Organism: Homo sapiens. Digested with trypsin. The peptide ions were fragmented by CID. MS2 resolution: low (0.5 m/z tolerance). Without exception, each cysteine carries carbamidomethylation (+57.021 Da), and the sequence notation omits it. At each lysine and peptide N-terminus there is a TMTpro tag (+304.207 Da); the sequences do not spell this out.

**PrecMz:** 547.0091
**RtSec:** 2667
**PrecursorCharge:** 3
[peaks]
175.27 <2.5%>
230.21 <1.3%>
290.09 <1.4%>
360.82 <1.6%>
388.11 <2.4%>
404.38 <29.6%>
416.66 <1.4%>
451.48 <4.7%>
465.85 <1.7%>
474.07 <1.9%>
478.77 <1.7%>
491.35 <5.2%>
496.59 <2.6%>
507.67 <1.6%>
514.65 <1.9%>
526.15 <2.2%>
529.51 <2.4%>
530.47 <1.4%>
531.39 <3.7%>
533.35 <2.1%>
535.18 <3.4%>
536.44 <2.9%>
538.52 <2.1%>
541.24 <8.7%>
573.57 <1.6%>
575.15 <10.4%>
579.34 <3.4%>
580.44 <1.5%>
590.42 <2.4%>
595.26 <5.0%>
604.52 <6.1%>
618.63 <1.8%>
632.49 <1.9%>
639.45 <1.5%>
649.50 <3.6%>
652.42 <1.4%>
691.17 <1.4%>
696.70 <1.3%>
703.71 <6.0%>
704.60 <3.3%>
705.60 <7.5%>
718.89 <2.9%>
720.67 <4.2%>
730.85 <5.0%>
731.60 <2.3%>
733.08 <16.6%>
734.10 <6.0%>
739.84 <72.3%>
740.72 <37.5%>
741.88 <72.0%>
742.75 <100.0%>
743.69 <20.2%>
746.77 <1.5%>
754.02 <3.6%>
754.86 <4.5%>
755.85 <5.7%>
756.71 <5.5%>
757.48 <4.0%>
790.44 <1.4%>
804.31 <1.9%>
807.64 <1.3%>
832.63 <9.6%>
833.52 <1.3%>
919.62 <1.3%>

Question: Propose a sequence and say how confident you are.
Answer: GELVESLKR
Reliability: high

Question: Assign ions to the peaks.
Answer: y4(2+) (404.38), b8(2+) (733.08), y7(2+) (575.15), b5 (832.63), p-H2O(3+) (541.24), b3 (604.52), b2 (491.35), b6-H2O(2+) (451.48), y3 (720.67), y1 (175.27), y4 (807.64), b5 isotope (833.52)